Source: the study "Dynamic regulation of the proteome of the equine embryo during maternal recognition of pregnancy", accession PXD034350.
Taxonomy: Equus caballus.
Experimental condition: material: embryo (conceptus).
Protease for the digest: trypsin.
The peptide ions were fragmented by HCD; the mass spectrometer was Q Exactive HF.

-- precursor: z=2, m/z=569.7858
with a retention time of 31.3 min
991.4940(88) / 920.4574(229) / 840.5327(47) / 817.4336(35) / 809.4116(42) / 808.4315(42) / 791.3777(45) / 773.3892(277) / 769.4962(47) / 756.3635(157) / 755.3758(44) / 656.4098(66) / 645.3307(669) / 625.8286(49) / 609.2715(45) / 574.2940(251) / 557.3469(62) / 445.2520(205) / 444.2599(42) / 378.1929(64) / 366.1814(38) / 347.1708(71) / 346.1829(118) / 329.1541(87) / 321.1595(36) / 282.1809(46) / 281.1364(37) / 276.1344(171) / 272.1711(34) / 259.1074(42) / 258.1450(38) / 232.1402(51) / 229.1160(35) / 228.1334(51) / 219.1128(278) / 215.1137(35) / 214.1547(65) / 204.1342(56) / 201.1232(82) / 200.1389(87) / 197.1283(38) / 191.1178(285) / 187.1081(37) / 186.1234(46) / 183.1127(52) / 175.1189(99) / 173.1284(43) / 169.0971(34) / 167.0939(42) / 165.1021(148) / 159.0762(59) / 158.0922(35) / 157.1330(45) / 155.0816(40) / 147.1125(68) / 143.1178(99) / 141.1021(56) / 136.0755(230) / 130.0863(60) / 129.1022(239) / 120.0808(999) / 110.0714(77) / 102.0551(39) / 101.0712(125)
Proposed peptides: unassigned